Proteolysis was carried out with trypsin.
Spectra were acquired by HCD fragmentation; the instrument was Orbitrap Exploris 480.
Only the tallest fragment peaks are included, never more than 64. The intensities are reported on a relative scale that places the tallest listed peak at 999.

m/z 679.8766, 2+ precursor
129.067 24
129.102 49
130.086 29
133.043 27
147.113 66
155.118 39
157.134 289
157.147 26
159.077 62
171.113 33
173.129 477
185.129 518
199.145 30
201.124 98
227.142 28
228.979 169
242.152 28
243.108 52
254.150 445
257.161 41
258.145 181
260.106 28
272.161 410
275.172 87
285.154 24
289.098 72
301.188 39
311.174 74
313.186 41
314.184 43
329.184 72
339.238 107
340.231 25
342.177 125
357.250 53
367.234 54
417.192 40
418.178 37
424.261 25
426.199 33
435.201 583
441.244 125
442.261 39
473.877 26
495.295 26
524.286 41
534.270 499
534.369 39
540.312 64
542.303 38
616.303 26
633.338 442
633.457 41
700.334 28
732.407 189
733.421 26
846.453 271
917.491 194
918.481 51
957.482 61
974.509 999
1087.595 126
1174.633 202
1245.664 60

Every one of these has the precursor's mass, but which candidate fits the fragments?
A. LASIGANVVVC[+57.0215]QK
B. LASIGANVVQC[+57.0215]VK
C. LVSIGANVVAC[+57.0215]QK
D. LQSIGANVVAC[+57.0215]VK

Candidate A, LASIGANVVVC[+57.0215]QK.

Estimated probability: 99%
Identified fragments: y1 (147.113), y2 (275.172), y3 (435.201), y4 (534.270), y5 (633.338), y6 (732.407), y7 (846.453), y8 (917.491), y9 (974.509), y10 (1087.595), y11 (1174.633), y12 (1245.664), b2 (185.129), b3 (272.161), b5 (442.261), y1-H2O (129.102), y1-NH3 (130.086), y2-H2O (257.161), y2-NH3 (258.145), y3-H2O (417.192), y3-NH3 (418.178), y9-NH3 (957.482), b3-H2O (254.150), b4-H2O (367.234), b5-H2O (424.261), b6-H2O (495.295), a2 (157.134), internal-GA (129.067), internal-AS (159.077), internal-IG (171.113), internal-SI-CO (173.129), internal-VV (199.145), internal-SI (201.124), internal-IGA (242.152), internal-GAN (243.108), internal-VC[+57.0215] (260.106), internal-ANV (285.154), internal-C[+57.0215]Q (289.098), internal-NVV (313.186), internal-ASIG (329.184), internal-GANV (342.177), imm C(cam) (133.043)